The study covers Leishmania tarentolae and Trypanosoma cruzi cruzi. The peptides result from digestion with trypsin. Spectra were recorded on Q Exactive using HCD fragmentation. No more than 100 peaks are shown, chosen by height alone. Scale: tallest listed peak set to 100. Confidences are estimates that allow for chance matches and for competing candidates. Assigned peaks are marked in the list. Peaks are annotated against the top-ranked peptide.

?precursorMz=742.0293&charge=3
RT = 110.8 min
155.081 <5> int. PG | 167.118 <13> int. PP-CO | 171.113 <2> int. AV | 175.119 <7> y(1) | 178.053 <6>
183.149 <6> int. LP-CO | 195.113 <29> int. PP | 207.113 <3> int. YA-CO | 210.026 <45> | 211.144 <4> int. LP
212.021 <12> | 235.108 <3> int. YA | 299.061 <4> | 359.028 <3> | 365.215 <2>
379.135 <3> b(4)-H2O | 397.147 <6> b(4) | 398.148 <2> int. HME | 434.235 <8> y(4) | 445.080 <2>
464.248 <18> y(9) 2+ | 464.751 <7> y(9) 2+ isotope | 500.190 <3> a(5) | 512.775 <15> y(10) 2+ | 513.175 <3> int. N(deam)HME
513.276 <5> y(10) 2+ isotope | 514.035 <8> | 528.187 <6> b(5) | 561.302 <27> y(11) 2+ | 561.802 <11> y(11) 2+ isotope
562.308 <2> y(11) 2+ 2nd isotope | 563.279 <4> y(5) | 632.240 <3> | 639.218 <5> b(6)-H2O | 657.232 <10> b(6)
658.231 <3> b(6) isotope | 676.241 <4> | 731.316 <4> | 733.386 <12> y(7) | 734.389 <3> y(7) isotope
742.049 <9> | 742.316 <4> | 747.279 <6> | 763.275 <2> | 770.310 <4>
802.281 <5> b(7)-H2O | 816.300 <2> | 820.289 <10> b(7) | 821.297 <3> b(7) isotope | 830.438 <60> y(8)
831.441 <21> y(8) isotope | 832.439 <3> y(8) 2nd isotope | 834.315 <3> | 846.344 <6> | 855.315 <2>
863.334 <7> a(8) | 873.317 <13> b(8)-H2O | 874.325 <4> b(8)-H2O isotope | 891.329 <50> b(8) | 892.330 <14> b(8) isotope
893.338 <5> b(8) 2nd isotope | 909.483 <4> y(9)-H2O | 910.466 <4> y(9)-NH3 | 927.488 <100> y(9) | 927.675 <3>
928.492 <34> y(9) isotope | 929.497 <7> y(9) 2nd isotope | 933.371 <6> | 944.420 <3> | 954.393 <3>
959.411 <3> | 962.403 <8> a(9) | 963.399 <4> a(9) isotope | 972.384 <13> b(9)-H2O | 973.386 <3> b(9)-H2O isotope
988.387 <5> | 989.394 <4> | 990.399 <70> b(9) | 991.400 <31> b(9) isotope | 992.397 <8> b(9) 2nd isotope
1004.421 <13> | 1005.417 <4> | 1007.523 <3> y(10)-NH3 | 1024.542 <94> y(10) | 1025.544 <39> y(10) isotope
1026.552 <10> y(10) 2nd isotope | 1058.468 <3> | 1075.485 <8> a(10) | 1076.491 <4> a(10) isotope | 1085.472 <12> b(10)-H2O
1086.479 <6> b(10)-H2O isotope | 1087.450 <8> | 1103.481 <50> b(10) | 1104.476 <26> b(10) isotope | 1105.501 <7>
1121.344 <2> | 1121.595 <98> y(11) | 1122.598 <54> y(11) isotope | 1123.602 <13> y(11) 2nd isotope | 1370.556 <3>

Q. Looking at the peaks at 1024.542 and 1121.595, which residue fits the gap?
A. The match is proline (P): gap 97.053, residue mass 97.053.

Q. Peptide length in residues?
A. It contains 21 residues.

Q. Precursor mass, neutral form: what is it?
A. Computed: 2223.066 Da. Method: (m/z − 1.00728) × 3.

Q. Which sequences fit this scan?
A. {"GSN(deam)HMEYAVLPPPPGLEATSR": 0.95}

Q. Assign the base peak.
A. Ion: y(9). m/z: 927.488. Corresponds to the last 9 residues (PPGLEATSR), charge 1+.

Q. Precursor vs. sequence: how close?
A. Taking 742.0283 as the calculated m/z, the error equals +1.4 ppm.

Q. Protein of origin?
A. Uncharacterized protein (LtaPh_2209500, A0A640KGX4, Leishmania tarentolae), residues 1023 to 1043.